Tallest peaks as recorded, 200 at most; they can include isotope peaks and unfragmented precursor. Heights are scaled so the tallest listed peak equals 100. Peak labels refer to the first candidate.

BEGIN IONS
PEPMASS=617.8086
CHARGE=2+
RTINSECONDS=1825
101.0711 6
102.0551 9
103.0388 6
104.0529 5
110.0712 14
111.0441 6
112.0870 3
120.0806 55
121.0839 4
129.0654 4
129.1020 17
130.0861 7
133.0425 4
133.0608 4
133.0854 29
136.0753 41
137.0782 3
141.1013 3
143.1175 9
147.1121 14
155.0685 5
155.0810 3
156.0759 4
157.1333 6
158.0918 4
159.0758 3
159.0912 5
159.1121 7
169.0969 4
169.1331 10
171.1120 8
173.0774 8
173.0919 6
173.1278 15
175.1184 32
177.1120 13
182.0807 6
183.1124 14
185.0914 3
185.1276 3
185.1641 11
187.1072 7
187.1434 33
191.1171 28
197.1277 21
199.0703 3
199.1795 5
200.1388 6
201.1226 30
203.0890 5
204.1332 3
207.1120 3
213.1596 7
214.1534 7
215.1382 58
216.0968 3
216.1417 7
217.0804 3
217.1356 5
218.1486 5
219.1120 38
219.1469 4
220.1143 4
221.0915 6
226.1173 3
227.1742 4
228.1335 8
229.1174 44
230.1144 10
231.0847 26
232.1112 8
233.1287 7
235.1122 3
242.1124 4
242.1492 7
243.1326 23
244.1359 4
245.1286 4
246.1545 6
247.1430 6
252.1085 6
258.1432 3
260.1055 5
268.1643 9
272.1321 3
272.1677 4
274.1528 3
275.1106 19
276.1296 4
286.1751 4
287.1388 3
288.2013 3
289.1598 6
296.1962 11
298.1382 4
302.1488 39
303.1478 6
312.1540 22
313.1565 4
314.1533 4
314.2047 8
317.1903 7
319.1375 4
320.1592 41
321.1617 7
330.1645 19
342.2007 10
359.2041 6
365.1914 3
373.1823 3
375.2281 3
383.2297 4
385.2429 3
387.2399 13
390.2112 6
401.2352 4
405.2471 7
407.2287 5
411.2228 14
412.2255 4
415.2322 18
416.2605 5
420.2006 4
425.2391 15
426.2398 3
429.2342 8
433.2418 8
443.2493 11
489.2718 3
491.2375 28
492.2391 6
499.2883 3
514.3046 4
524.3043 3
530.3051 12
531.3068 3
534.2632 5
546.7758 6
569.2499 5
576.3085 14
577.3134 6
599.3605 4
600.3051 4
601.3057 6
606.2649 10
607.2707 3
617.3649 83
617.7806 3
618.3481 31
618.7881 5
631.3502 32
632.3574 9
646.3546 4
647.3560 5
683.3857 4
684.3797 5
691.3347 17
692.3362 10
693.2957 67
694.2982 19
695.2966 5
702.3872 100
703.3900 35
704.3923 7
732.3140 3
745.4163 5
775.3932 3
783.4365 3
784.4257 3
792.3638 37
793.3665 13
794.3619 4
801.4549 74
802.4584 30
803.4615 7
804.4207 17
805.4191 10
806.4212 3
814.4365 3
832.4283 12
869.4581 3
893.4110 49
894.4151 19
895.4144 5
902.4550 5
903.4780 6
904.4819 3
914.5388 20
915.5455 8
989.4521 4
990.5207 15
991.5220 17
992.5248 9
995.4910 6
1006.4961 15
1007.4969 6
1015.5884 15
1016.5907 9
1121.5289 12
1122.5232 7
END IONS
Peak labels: 175.1184 y1 | 289.1598 y2 | 420.2006 y3 | 491.2375 y4 | 606.2649 y5 | 693.2957 y6 | 792.3638 y7 | 893.4110 y8 | 1006.4961 y9 | 1121.5289 y10 | 229.1174 b2 | 342.2007 b3 | 443.2493 b4 | 158.0918 y1-NH3 | 272.1321 y2-NH3 | 425.2391 b4-H2O | 524.3043 b5-H2O | 201.1226 a2 | 314.2047 a3 | 312.1540 int DIT-H2O | 330.1645 int DIT | 401.2352 int ITVS | 429.2342 int DITV | 104.0529 imm(M) | 112.0870 imm(R-NH3) | 313.1565 int DIT-H2O isotope | 426.2398 b4-H2O isotope | 492.2391 y4 isotope | 607.2707 y5 isotope | 694.2982 y6 isotope | 695.2966 y6 2nd isotope | 793.3665 y7 isotope | 894.4151 y8 isotope | 895.4144 y8 2nd isotope | 1007.4969 y9 isotope | 1122.5232 y10 isotope
Possible peptides: {"IDITVSDAMNR": "99%"}
Modified residues: none
Chemical formula: C50H87N15O19S
Calculated mass: 1233.6023 Da
Precursor mass error: +0.3 ppm
Bond coverage: 10 of 10
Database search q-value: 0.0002
Observed mass: 1233.603 Da
Likely also present: FATLVATNVAAR, charge 2, m/z 617.35; its peaks: 219.1120 b2 | 246.1545 y2 | 317.1903 y3 | 320.1592 b3 | 416.2605 y4 | 433.2418 b4 | 530.3051 y5 | 631.3502 y6 | 702.3872 y7 | 704.3923 b7 | 801.4549 y8 | 914.5388 y9 | 1015.5884 y10

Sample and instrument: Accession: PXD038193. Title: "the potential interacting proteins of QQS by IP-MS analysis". This one is from Arabidopsis thaliana. Recorded for this sample: material: anthers; time: flower stage 12-15; genotype: wild type; extract: anti-FLAG immunoprecipitation. Enzymatic digestion was performed using trypsin. Setup: LTQ, HCD.